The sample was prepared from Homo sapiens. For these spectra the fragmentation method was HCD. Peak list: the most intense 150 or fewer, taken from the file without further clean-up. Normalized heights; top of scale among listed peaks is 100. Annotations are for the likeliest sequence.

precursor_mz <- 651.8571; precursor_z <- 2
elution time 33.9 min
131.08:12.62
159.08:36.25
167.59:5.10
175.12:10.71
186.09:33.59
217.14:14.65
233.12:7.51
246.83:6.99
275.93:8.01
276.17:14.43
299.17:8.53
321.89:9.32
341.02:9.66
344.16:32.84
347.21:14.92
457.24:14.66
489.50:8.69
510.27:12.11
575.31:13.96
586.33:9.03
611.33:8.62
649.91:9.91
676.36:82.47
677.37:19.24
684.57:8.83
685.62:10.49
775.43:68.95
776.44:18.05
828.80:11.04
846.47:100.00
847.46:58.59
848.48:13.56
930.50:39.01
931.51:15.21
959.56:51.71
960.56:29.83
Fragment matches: 175.12 -> y(1), 276.17 -> y(2), 347.21 -> y(3), 575.31 -> y(5), 676.36 -> y(6), 775.43 -> y(7), 846.47 -> y(8), 959.56 -> y(9), 159.08 -> b(2), 344.16 -> b(4), 457.24 -> b(5), 510.27 -> b(6)-18, 131.08 -> a(2), 186.09 -> int. GQ, 299.17 -> int. GQL, 960.56 -> y(9) 13C
Proposed sequence: SAGQLAVTEVATR [high]
Formula: C54H95N17O20
Protein match: Advillin (AVIL, O75366)
Protein positions: 258-270
Precursor neutral mass: 1301.700 Da
Order taken from the database: S1-A2, G3-Q4, E9-V10